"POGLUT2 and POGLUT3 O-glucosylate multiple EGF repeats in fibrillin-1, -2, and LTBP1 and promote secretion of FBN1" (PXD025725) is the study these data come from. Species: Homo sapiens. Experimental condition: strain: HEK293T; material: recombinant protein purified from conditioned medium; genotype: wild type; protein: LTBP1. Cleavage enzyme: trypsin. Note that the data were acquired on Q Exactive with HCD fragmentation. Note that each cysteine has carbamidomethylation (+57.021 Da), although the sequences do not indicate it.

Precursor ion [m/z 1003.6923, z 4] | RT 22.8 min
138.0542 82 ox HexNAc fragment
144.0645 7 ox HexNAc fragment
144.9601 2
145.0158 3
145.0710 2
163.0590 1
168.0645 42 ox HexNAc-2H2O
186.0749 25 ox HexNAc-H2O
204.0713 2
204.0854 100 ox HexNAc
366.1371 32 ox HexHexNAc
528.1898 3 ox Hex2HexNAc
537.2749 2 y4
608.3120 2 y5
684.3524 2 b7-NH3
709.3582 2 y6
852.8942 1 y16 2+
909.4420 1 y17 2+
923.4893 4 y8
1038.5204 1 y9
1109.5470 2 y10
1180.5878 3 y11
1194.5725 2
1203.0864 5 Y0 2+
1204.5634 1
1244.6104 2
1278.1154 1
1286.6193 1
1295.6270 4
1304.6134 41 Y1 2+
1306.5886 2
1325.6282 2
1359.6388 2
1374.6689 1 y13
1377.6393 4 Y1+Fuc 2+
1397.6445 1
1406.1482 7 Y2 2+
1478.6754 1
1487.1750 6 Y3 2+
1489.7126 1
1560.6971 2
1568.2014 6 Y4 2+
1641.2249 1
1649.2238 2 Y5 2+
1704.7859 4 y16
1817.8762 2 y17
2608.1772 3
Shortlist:
- GN(+1606.59)TTTLISENGHAADTLTATNFR | 90%
Elemental formula: C162H263N35O82; Calculated mass: 4010.7486 Da; Precursor error: -2.1 ppm; From protein: Latent-transforming growth factor beta-binding protein 1 (LTBP1, Q14766); Residues: 377-399; Species: Homo sapiens; Neutral mass: 4010.740 Da; Order taken from the database: G1-L6, S8-N10, G11-H12, T16-L17, T20-R23